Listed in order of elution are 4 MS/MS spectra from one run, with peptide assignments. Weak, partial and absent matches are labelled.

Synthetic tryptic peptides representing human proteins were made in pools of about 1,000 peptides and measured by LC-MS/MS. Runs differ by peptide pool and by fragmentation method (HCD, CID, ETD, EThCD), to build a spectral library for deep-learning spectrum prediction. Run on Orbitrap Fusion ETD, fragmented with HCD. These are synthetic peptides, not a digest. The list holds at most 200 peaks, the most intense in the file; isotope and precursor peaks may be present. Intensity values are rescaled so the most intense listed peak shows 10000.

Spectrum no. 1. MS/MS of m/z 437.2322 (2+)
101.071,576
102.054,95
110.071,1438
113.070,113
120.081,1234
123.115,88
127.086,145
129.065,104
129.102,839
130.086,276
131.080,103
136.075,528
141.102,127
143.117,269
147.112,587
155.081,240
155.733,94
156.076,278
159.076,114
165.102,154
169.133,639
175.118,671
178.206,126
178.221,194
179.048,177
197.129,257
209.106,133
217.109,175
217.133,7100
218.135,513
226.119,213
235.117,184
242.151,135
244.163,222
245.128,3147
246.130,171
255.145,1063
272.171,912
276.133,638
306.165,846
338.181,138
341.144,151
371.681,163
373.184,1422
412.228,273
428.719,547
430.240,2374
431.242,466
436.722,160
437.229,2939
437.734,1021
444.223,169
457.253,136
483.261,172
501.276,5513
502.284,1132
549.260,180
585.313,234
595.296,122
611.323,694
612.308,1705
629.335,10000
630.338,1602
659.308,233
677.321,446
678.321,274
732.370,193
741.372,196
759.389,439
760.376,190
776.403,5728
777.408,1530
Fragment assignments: 101.07 = imm. Q, 120.08 = imm. F, 129.07 = internal AG, 131.08 = internal GT-CO, 159.08 = internal GT, 175.12 = y_1, 217.13 = a_2, 218.14 = a_2 isotope, 245.13 = b_2, 246.13 = b_2 isotope, 255.15 = y_2-NH3, 272.17 = y_2, 276.13 = internal FQ, 306.17 = y_6-H2O++, 373.18 = b_3, 412.23 = y_4-H2O, 428.72 = prec-NH3++, 430.24 = y_4, 431.24 = y_4 isotope, 437.23 = prec++, 437.73 = prec++ isotope, 444.22 = b_4, 483.26 = y_5-H2O, 501.28 = y_5, 502.28 = y_5 isotope, 611.32 = y_6-H2O, 612.31 = y_6-NH3, 629.34 = y_6, 630.34 = y_6 isotope, 776.40 = y_7, 777.41 = y_7 isotope
Proposed sequence: PFQAGTPR (99%)
Error: -0.7 ppm
Explained intensity: 83%
Bond coverage: 6 of 7
Residues the ladder does not order: G5-T6

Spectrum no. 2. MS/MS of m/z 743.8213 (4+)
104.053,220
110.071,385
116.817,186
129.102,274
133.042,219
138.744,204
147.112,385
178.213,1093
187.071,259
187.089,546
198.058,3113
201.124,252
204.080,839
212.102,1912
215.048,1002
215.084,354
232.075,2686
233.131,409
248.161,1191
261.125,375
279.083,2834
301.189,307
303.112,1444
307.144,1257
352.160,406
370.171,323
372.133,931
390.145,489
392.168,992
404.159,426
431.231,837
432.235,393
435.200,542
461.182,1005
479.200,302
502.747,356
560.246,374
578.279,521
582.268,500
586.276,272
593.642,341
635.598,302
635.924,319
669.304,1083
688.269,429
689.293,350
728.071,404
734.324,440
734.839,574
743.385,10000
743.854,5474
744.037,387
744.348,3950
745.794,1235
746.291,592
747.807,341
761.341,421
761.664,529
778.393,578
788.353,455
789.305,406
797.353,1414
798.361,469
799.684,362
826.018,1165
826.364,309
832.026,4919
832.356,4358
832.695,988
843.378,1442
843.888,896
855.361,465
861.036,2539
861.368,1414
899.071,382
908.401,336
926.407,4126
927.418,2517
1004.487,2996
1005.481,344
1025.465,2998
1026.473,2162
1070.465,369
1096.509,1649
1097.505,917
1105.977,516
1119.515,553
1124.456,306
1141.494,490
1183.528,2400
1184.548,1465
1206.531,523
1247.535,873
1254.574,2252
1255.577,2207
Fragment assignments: 104.05 = imm. M, 110.07 = imm. H, 129.10 = y_1-H2O, 147.11 = y_1, 233.13 = a_2, 248.16 = y_2, 261.13 = b_2, 502.75 = y_10++, 560.25 = b_5, 578.28 = y_6, 689.29 = b_6, 761.34 = y_23+++, 761.66 = y_23+++ isotope, 778.39 = y_8, 843.38 = y_17++, 843.89 = y_17++ isotope, 908.40 = b_27+++, 926.41 = b_18++, 1004.49 = y_10, 1005.48 = y_10 isotope, 1070.47 = y_21++, 1105.98 = y_22++, 1119.52 = y_11, 1141.49 = y_23++, 1206.53 = y_12
Proposed sequence: M(ox)LSPDQ(deam)AADSDHPSSAHSDPESLGGTDTK picked at isotope +2 (70%); alternatively M(ox)LSPDQAADSDHPSSAHSDPESLGGTDTK picked at isotope +3 (15%)
A deamidated peptide is hard to tell from a heavier isotope of the unmodified one.

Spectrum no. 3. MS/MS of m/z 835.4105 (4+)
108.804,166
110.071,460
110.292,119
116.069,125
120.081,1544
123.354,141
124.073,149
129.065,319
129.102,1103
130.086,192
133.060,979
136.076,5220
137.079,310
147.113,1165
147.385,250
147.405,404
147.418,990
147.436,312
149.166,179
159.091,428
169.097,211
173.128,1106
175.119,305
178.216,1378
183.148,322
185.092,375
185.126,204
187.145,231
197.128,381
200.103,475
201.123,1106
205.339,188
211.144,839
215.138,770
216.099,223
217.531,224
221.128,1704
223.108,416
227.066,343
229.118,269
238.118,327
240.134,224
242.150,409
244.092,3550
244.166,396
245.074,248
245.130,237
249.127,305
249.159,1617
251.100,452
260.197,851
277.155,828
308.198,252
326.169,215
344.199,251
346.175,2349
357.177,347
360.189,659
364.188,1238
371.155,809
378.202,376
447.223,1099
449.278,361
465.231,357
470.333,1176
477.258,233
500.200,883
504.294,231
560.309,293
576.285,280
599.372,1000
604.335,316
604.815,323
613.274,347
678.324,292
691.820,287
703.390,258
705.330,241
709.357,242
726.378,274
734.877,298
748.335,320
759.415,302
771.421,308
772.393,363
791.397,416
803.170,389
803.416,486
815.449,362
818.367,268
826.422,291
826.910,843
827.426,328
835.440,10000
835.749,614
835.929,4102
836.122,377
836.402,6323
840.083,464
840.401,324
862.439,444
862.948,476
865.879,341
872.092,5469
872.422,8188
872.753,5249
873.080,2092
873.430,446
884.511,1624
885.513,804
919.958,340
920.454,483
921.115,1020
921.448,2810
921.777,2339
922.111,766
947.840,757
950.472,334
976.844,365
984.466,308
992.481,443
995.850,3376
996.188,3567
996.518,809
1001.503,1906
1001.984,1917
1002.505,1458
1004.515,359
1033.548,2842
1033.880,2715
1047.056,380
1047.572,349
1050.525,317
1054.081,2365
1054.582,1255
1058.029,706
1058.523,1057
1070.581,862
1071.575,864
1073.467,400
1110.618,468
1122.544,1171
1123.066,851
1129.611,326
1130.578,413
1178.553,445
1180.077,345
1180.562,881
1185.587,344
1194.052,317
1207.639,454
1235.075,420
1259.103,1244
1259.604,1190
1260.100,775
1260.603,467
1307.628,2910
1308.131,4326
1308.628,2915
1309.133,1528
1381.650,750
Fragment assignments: 110.07 = imm. H, 120.08 = imm. F, 129.10 = y_1-H2O, 130.09 = y_1-NH3, 136.08 = imm. Y, 137.08 = imm. Y isotope, 147.11 = y_1, 159.09 = imm. W, 183.15 = internal LP-CO, 185.09 = internal PS, 187.15 = y_3++, 197.13 = internal LT-H2O, 201.12 = internal VE-CO, 211.14 = internal LP, 215.14 = internal LT, 221.13 = internal TF-CO, 223.11 = a_2, 227.07 = internal DE-H2O, 229.12 = internal VE, 245.07 = internal DE, 249.13 = internal TF, 249.16 = internal YL-CO, 251.10 = b_2, 260.20 = y_2, 277.16 = internal YL, 346.18 = b_3-H2O, 360.19 = internal YLT-H2O, 364.19 = b_3, 371.16 = internal PSAD, 378.20 = internal YLT, 447.22 = b_4-H2O, 465.23 = b_4, 470.33 = y_4, 500.20 = internal PSADE, 599.37 = y_5, 604.34 = y_10++, 613.27 = internal PSADEI, 709.36 = y_12-H2O++, 862.44 = y_14++, 862.95 = y_14++ isotope, 872.09 = y_22+++, 872.42 = y_22+++ isotope, 872.75 = y_22+++ 2nd isotope, 873.08 = y_22+++ 3rd isotope, 884.51 = y_8, 885.51 = y_8 isotope, 919.96 = y_15++, 920.45 = y_15++ isotope, 992.48 = y_25+++, 1001.50 = y_16++, 1001.98 = b_17++, 1058.03 = y_17++, 1058.52 = y_17++ isotope, 1070.58 = y_9, 1071.58 = y_9 isotope, 1122.54 = y_18++, 1180.08 = y_19++, 1180.56 = y_19++ isotope, 1207.64 = y_10, 1259.10 = y_21++, 1259.60 = y_21++ isotope, 1260.10 = y_21++ 2nd isotope, 1260.60 = y_21++ 3rd isotope, 1307.63 = y_22++, 1308.13 = y_22++ isotope, 1308.63 = y_22++ 2nd isotope, 1309.13 = y_22++ 3rd isotope
Proposed sequence: SYLTFLPSADEIYDC(cam)KVEHWGLDEPLLK (99%)
Error: -2.6 ppm
Explained intensity: 51%
Bond coverage: 20 of 27
Residues the ladder does not order: S1-Y2, F5-L6, S8-A9, C15-V17, G21-D23

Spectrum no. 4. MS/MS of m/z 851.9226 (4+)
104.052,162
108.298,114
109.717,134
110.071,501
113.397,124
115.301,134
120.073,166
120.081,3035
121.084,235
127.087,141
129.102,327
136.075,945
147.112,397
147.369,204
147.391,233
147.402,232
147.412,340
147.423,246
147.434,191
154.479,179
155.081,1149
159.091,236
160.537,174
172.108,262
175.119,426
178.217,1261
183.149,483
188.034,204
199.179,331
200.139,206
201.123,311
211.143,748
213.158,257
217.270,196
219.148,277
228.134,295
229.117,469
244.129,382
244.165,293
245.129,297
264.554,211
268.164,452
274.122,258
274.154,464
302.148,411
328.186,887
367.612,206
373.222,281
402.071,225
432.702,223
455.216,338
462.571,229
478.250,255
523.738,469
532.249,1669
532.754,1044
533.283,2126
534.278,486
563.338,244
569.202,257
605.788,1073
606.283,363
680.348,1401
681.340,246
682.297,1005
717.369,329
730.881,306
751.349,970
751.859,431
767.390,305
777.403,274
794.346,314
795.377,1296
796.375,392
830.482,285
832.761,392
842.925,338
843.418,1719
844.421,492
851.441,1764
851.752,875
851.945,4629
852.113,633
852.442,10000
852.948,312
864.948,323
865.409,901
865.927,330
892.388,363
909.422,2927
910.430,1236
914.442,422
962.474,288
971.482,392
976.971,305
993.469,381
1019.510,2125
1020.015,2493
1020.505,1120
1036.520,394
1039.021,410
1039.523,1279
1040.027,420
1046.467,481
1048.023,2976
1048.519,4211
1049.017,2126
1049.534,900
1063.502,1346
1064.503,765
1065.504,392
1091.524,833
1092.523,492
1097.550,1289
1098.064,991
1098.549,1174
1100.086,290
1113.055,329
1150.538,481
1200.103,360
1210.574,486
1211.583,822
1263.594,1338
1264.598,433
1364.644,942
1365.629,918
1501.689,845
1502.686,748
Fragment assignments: 104.05 = imm. M, 110.07 = imm. H, 120.08 = imm. F, 121.08 = imm. F isotope, 127.09 = internal PG-CO, 136.08 = imm. Y, 155.08 = internal PG, 175.12 = y_1, 183.15 = internal PL-CO, 200.14 = internal NL-CO, 211.14 = internal PL, 213.16 = internal LV, 228.13 = internal NL, 245.13 = internal FP, 268.16 = internal GPL, 302.15 = internal PGF, 455.22 = b_8++, 523.74 = b_10-NH3++, 532.25 = b_10++, 532.75 = b_10++ isotope, 533.28 = y_4, 534.28 = y_4 isotope, 569.20 = b_5, 605.79 = b_11++, 606.28 = b_11++ isotope, 680.35 = y_5, 681.34 = y_5 isotope, 682.30 = b_6, 751.35 = y_12++, 751.86 = y_12++ isotope, 767.39 = a_7, 795.38 = b_7, 796.38 = b_7 isotope, 843.42 = y_6, 844.42 = y_6 isotope, 892.39 = b_8-NH3, 909.42 = b_8, 910.43 = b_8 isotope, 914.44 = y_15++, 962.47 = y_16-NH3++, 1019.51 = y_17++, 1020.02 = y_17++ isotope, 1020.51 = y_17++ 2nd isotope, 1039.02 = y_18-H2O++, 1039.52 = y_18-NH3++, 1040.03 = y_18-NH3++ isotope, 1046.47 = b_10-NH3, 1048.02 = y_18++, 1048.52 = y_18++ isotope, 1049.02 = y_18++ 2nd isotope, 1049.53 = y_18++ 3rd isotope, 1063.50 = b_10, 1064.50 = b_10 isotope, 1065.50 = b_10 2nd isotope, 1091.52 = y_8, 1092.52 = y_8 isotope, 1097.55 = y_19++, 1098.06 = y_19++ isotope, 1098.55 = y_19++ 2nd isotope, 1210.57 = b_11, 1211.58 = b_11 isotope, 1263.59 = y_10, 1264.60 = y_10 isotope, 1364.64 = y_11, 1365.63 = y_11 isotope, 1501.69 = y_12, 1502.69 = y_12 isotope
Proposed sequence: MGEHNLLNPGFVGPLVNIHTGDTFYFPNFR picked at isotope +1 (90%)
Explained intensity: 64%
Bond coverage: 17 of 29
Residues the ladder does not order: M1-N5, P9-G10, P14-L15, V16-I18, G21-D22, T23-F24, P27-F29